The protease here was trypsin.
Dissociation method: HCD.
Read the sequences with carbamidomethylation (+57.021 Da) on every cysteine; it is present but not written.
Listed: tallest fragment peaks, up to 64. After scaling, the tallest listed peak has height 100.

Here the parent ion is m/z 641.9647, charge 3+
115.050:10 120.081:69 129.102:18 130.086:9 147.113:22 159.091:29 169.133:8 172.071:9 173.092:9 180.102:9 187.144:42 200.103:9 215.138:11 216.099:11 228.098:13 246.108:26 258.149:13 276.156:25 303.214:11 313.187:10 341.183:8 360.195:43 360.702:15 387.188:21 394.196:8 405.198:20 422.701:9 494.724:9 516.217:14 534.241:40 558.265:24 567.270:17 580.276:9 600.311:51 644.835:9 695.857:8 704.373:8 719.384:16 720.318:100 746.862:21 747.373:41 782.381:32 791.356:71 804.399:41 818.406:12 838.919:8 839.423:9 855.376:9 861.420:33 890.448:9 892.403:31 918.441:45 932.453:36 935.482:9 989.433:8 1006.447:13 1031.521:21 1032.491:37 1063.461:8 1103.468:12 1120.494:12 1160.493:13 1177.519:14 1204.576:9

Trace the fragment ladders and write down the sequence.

With a charge of 3+, the precursor at m/z 641.9647 amounts to 1922.872 Da as a neutral molecule.

y series, C-terminal end first, starting from the mass of water plus a proton (19.018):
y1 147.113: +128.095 = K
y2 276.156: +129.043 = E
y3 405.198: +129.042 = E
y4 534.241: +129.043 = E
y5 720.318: +186.077 = W
y6 791.356: +71.038 = A
y7 892.403: +101.047 = T
y8 1006.447: +114.044 = N
y9 1063.461: +57.014 = G
y10 1120.494: +57.033 = G
y11 1177.519: +57.025 = G
Delta mass, final y ion to intact peptide (MH+): 746.36 = a stretch that the mass alone does not identify

b ions in order from the N-terminus, measured from a proton (1.007):
b2 215.138: +214.131 = a gap consistent with L/I + T
b(n) 600.311: +385.173 = a stretch that the mass alone does not identify
b(n) 747.373: +147.062 = F
b(n) 804.399: +57.026 = G
b(n) 861.420: +57.021 = G
b(n) 918.441: +57.021 = G
b(n) 1032.491: +114.050 = N
b(n) 1204.576: +172.085 = a gap consistent with A + T

Result: (214.131 Da)(385.173 Da)FGGGNTAWEEEK, incomplete where a mass is shown.

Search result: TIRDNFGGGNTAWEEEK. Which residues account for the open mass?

214.131 = TI (calculated 214.132)
385.173 = RDN (calculated 385.171)
Whole peptide: calculated 1922.876 Da, measured 1922.872.

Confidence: 0.99
Explained peaks: 115.050 (internal GG), 120.081 (Imm-F), 129.102 (y1-H2O), 130.086 (y1-NH3), 147.113 (y1), 159.091 (Imm-W), 172.071 (internal GN), 173.092 (internal TA), 187.144 (a2), 215.138 (b2), 216.099 (internal NT), 276.156 (y2), 387.188 (y3-H2O), 405.198 (y3), 422.701 (b8-NH3++), 494.724 (y8-H2O++), 534.241 (y4), 558.265 (b11-H2O++), 567.270 (b11++), 600.311 (b5), 719.384 (a6), 720.318 (y5), 747.373 (b6), 791.356 (y6), 804.399 (b7), 855.376 (y15++), 861.420 (b8), 890.448 (a9), 892.403 (y7), 918.441 (b9), 1006.447 (y8), 1032.491 (b10), 1063.461 (y9), 1103.468 (y10-NH3), 1120.494 (y10), 1160.493 (y11-NH3), 1177.519 (y11), 1204.576 (b12)